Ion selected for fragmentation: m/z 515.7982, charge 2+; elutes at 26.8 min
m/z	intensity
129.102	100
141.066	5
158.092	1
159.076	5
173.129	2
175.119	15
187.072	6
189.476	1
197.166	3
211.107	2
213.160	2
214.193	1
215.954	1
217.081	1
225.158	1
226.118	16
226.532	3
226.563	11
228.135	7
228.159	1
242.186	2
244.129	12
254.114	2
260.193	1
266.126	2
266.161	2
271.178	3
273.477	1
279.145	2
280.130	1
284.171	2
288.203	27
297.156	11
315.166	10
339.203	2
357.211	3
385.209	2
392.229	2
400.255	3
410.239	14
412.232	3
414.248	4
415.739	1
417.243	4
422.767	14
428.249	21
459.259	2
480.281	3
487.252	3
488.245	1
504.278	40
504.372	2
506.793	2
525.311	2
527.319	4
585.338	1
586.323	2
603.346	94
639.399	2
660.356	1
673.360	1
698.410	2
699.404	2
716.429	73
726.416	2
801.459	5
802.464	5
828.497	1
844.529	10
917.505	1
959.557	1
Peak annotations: 175.119 y1, 288.203 y2, 417.243 y3, 504.278 y4, 603.346 y5, 716.429 y6, 844.529 y7, 422.767 y7^2, 959.557 y8, 480.281 y8^2, 187.072 b2, 315.166 b3, 428.249 b4, 527.319 b5, 158.092 y1-17, 271.178 y2-17, 487.252 y4-17, 244.129 y4-17^2, 585.338 y5-18, 586.323 y5-17, 699.404 y6-17, 414.248 y7-17^2, 297.156 b3-18, 410.239 b4-18, 159.076 a2, 400.255 a4, 506.793 precursor-18^2, 213.160 IV internal, 214.193 KI-28 internal, 217.081 SE internal, 242.186 KI internal, 357.211 DKI internal
Sequences that fit:
  ADKIVSELR | 50%
  ADKLVSELR | 50%

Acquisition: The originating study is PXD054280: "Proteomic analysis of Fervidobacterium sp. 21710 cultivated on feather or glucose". Sample details: organism: Fervidobacterium sp; strain: DSM 21710; genome: CP126500. The peptides come from proteins digested with trypsin. Tandem mass spectra were obtained on Orbitrap Exploris 480.